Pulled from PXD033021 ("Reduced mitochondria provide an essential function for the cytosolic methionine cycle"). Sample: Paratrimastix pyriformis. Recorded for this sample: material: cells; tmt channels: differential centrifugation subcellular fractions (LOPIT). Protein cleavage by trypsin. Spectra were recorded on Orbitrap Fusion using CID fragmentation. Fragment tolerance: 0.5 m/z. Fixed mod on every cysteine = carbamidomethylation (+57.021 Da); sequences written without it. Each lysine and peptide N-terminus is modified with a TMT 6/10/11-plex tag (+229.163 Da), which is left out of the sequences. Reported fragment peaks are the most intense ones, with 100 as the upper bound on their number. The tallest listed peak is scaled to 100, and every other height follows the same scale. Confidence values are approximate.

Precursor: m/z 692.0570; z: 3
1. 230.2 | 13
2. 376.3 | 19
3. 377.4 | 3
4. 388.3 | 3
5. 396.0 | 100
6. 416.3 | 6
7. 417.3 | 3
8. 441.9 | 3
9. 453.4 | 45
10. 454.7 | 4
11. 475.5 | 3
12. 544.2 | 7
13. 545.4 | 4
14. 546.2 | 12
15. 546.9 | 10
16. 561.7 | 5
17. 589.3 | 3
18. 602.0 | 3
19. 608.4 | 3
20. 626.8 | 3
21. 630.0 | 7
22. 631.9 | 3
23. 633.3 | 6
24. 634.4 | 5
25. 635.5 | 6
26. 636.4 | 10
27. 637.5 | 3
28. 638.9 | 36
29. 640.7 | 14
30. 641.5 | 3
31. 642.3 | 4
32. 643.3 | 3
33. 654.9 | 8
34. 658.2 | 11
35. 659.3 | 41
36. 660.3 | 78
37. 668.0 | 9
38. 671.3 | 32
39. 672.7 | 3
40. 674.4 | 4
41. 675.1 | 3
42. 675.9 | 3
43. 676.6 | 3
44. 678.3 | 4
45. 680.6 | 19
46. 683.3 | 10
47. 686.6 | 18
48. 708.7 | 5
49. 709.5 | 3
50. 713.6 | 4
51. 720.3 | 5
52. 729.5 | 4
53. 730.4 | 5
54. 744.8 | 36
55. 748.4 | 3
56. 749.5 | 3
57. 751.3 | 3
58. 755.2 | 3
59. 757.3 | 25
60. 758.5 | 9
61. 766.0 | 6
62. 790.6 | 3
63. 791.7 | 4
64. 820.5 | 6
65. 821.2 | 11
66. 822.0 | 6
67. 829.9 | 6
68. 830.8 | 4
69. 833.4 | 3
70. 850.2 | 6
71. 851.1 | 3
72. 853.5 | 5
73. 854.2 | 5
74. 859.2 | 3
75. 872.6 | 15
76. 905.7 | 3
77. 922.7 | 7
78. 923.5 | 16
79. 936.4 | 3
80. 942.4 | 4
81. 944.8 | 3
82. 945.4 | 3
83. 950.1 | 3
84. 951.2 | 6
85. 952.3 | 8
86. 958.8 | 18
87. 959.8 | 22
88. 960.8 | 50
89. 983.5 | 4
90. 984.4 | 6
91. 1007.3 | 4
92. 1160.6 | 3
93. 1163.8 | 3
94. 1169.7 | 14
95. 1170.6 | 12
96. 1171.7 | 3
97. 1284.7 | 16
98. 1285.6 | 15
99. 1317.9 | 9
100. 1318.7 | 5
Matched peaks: y1 376.3, y1 iso1 377.4, a1 388.3, y3^2 396.0, b1 416.3, y4^2 453.4, y6^2 546.2, b3 658.2, y8^2 659.3, b10^2 671.3, b4 or y10-H2O^2 757.3, y10^2 766.0, y3 790.6, y11-H2O^2 821.2, y4 905.7, b6 983.5, b8 1169.7, b8 iso1 1170.6, b9 1284.7, b9 iso1 1285.6, y8 1317.9, y8 iso1 1318.7
First choice: WQNVPEADDGKK 0.99
PTMs: only the fixed ones | Calculated mass: 2073.1463 Da | Matched intensity: 38% | Cleavages seen: 9 of 11 | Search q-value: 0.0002 | Observed mass: 2073.149 Da | Order taken from the database: P5-E6, A7-D8